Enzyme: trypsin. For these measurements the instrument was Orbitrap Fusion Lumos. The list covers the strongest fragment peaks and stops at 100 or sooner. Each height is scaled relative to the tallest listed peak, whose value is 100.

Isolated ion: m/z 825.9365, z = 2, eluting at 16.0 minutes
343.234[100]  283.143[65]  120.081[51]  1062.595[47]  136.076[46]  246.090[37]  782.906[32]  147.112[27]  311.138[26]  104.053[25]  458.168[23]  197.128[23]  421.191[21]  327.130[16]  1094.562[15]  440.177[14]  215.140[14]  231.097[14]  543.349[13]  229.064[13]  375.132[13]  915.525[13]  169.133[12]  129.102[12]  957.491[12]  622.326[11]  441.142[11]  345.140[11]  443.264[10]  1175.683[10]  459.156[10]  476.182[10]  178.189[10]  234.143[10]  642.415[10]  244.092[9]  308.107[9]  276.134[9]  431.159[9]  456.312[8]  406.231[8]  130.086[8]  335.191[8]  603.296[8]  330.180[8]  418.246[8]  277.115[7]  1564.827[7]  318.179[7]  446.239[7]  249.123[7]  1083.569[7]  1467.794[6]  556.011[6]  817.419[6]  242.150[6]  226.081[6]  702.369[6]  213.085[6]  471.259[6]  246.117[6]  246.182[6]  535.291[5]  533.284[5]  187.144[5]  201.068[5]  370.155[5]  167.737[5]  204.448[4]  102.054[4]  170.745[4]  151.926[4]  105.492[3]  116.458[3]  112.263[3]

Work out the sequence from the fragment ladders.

Since the precursor at m/z 825.9365 has charge 2+, its neutral mass is 1649.858 Da.

y-ion series, C-terminus onward, starting at 19.018 (water plus a proton):
y1 147.112: +128.094 = K
y2 246.182: +99.070 = V
y3 343.234: +97.052 = P
y4 456.312: +113.078 = L/I
y5 543.349: +87.037 = S
y6 642.415: +99.066 = V
y8 915.525: +273.110 = possibly C(+57.02) + L/I, or S + W (order not shown)
y9 1062.595: +147.070 = F
y10 1175.683: +113.088 = L/I
Subtract the last y ion from the whole peptide (MH+): 475.18 = an unassigned stretch

Reading the b ions from the N-terminus, with a proton (1.007) as the start:
b2 246.090: +245.083 = possibly M + N (order not shown)
b3 375.132: +129.042 = E
b4 476.182: +101.050 = T

Together the steps give <gap 245.083>ETLF<gap 273.110>VSLPVK, with each open stretch written as its mass. Each L may be isoleucine.

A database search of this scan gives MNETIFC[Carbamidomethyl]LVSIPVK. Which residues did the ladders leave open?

- MN: calculated 245.083, observed 245.083
- C[Carbamidomethyl]L: calculated 273.115, observed 273.110
Its calculated mass is 1649.852 Da, and the precursor gives 1649.858.

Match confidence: 0.99
Peaks accounted for:
m/z 147.112: y1
m/z 246.182: y2
m/z 343.234: y3
m/z 456.312: y4
m/z 543.349: y5
m/z 642.415: y6
m/z 915.525: y8
m/z 1062.595: y9
m/z 1175.683: y10
m/z 246.090: b2
m/z 375.132: b3
m/z 476.182: b4
m/z 129.102: y1-H2O
m/z 130.086: y1-NH3
m/z 229.064: b2-NH3
m/z 458.168: b4-H2O
m/z 459.156: b4-NH3
m/z 817.419: parent-NH3(2+)
m/z 169.133: int PV-CO
m/z 187.144: int TI-CO
m/z 197.128: int PV
m/z 213.085: int ET-H2O
m/z 215.140: int TI
m/z 226.081: int NE-H2O
m/z 231.097: int ET
m/z 244.092: int NE
m/z 308.107: int FC[Carbamidomethyl]
m/z 327.130: int NET-H2O
m/z 345.140: int NET
m/z 421.191: int IFC[Carbamidomethyl]
m/z 102.054: imm. E
m/z 104.053: imm. M
m/z 120.081: imm. F